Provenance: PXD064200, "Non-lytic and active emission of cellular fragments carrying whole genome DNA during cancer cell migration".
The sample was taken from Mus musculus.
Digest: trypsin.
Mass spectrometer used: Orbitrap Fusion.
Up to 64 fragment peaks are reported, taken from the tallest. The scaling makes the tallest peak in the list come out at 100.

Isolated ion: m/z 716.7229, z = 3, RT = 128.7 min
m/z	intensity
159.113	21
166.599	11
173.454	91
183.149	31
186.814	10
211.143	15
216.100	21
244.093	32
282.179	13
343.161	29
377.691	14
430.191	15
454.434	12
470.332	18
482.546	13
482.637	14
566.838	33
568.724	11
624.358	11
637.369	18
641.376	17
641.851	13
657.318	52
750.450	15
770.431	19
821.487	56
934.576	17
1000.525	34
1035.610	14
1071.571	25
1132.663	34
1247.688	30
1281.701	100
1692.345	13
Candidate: NEVSLNPLPLATEEGNPLLK
Posterior probability: 90%
Mods: none
Chemical formula: C95H158N24O32
Calculated mass: 2147.1474 Da
Mass error: -0.2 ppm
Matched intensity: 41%
Backbone bonds with an ion: 9 of 19
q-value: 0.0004
Organism: Mus musculus
Precursor neutral mass: 2147.147 Da
Stretches of unproven order: N1-E2, L5-N6, P7-L8, P9-L10, T12-E13, E14-N16, P17-K20
Labelled peaks: {"a(2)": 216.100, "b(2)": 244.093, "int. PLA": 282.179, "b(3)": 343.161, "b(4)": 430.191, "y(4)": 470.332, "b(6)": 657.318, "y(7)": 770.431, "y(9)": 1000.525, "y(10)": 1071.571, "y(12)": 1281.701}